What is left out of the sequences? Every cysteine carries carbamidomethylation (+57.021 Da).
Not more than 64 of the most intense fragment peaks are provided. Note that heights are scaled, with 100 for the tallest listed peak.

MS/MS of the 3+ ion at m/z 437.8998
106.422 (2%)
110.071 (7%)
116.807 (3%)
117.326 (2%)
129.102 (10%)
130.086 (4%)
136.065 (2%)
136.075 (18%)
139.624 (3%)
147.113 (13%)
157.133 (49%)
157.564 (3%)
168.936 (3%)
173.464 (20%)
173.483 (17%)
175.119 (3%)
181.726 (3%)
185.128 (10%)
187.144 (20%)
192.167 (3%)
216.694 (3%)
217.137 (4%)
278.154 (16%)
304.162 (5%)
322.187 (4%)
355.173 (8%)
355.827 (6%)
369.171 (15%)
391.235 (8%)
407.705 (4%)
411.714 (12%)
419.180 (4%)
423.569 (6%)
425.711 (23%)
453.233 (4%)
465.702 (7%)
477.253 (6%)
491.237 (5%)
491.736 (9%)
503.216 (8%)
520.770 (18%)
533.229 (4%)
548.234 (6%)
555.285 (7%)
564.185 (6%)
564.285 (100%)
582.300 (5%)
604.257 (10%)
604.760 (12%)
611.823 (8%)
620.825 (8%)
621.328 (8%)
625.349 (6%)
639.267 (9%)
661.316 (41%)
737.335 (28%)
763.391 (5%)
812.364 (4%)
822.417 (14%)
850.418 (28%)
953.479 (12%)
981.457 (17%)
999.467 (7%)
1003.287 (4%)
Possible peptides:
1. ALSSGDRPHLMK 0.99
Modified residues: none; Elemental formula: C55H94N18O17S; Monoisotopic mass: 1310.6765 Da; Precursor mass error: +0.8 ppm; Bond coverage: 8 of 11; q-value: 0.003; Protein match: 60S ribosomal protein L6 (rpl6, B6K4V2); Position in protein: 183-194; Precursor neutral mass: 1310.678 Da; Specificity: one end was not made by the enzyme
Fragment assignments: H immonium at 110.071, y_1-H2O at 129.102, y_1-NH3 at 130.086, y_1 at 147.113, a_2 at 157.133, b_2 at 185.128, y_2 at 278.154, y_3 at 391.235, y_8 2+ at 477.253, y_9 2+ at 520.770, y_10-H2O 2+ at 555.285, y_10 2+ at 564.285, y_11-H2O 2+ at 611.823, y_11 2+ at 620.825, y_11 2+ 13C at 621.328, y_5 at 625.349

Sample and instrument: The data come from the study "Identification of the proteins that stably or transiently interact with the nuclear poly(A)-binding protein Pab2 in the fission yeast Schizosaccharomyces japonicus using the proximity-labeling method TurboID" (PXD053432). The specimen is from Schizosaccharomyces japonicus. Experimental condition: material: vegetative cells; genotype: Pab2-TurboID fusion; treatment: bait: Pab2-TurboID proximity labeling; extract: streptavidin enrichment of biotinylated proteins. The protease here was trypsin. Instrument: Orbitrap Fusion (fragmentation by HCD).